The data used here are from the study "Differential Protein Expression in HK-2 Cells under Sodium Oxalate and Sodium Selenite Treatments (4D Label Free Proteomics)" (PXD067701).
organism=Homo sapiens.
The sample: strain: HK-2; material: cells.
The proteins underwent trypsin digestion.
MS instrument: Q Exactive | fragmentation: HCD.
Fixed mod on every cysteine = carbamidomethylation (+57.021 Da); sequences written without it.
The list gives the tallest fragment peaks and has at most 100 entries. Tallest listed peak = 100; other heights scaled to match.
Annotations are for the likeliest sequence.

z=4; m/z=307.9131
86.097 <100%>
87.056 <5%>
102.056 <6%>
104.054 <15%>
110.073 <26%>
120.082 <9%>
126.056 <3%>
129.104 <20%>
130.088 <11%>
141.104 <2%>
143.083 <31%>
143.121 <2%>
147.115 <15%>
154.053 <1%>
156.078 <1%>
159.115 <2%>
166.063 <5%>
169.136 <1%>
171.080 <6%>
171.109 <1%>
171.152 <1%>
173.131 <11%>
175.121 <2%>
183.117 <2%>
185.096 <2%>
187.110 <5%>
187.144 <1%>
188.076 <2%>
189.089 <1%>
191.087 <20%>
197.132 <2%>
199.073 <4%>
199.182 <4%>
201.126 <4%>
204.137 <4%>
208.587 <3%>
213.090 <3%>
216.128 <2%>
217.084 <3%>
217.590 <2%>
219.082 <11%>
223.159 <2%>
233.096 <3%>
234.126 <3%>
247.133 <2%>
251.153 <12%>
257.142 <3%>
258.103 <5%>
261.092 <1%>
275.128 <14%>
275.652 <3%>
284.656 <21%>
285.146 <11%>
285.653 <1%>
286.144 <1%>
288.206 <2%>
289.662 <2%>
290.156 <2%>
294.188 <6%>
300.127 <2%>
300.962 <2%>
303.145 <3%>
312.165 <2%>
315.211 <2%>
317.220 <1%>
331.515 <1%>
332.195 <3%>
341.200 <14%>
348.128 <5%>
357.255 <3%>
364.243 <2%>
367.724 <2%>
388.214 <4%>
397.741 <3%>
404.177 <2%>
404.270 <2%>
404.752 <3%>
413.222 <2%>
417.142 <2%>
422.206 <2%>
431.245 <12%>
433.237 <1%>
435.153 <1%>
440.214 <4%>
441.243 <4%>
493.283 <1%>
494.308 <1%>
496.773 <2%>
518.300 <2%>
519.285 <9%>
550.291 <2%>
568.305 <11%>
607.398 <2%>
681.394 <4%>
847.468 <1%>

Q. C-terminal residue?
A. Lysine, symbol K.

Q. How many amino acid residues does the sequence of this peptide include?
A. It has 10 residues.

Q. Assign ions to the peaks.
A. y1 = 147.115; y2 = 294.188; y3 = 431.245; y3++ = 216.128; y4 = 568.305; y4++ = 284.656; y5 = 681.394; y5++ = 341.200; y6++ = 397.741; b2 = 219.082; b3 = 348.128; b4 = 435.153; y1-H2O = 129.104; y1-NH3 = 130.088; y4-H2O = 550.291; y8-H2O++ = 496.773; b4-H2O = 417.142; a2 = 191.087; int. SL-CO = 173.131; int. SL-H2O = 183.117; int. ES-CO = 189.089; int. ES-H2O = 199.073; int. SL = 201.126; int. ES = 217.084; int. IH-CO = 223.159; int. ME-CO = 233.096; int. HH-CO = 247.133; int. IH = 251.153; int. ME = 261.092; int. HH = 275.128; int. IHH = 388.214; imm L/I = 86.097; imm E = 102.056; imm M = 104.054; imm H = 110.073; imm F = 120.082

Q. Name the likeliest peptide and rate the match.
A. SMESLIHHFK
Probability correct: 99%

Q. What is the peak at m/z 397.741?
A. Assignment for m/z 397.741: y6++, i.e. the last 6 residues (LIHHFK), charge 2+.

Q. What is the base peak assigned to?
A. The peak at m/z 86.097 is the ion imm L/I, which here means the immonium ion of leucine or isoleucine.